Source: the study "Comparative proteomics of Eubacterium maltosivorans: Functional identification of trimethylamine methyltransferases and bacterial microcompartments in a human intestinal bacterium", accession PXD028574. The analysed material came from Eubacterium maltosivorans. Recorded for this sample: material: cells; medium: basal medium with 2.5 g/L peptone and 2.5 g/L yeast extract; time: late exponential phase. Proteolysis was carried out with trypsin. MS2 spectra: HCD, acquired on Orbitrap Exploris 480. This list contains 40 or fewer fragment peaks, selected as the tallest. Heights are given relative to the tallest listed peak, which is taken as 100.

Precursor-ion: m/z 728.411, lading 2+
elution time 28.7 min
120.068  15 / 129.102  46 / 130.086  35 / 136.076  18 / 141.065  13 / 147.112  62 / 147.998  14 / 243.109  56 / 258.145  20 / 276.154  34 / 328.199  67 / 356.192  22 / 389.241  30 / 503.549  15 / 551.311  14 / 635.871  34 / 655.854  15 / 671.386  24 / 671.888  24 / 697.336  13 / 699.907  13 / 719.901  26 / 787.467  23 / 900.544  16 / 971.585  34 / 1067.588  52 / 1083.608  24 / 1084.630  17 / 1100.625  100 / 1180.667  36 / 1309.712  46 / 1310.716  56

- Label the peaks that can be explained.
  y1 +K = 147.112 | y2 +E = 276.154 | y3 +L = 389.241 | y6 +RLE = 787.467 | y7 +L = 900.544 | y8 +A = 971.585 | y9 +E = 1100.625 | y11++ +GI = 635.871 | y12++ +A = 671.386 | y13++ +G = 699.907 | b4 = 243.109 | b5 +I = 356.192 | b11 = 1067.588 | b12 +L = 1180.667 | b13 +E = 1309.712 | y1-H2O = 129.102 | y1-NH3 = 130.086 | y2-H2O = 258.145 | y9-NH3 = 1083.608 | a5 = 328.199 | prec-NH3++ = 719.901 | y12++ M+1 = 671.888 | b13 M+1 = 1310.716

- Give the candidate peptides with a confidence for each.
  GGAGIEALRLELEK (0.99)

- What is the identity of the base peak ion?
  m/z 1100.625: y9, the last 9 residues (EALRLELEK), charge 1+.

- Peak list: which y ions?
  y1, y2, y3, y6, y7, y8, y9, y11, y12 and y13.

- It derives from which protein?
  Small ribosomal subunit protein uS3 (rpsC, A0A4P9C8C9), residues 80 to 93.

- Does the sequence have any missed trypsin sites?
  missed=1; after R9.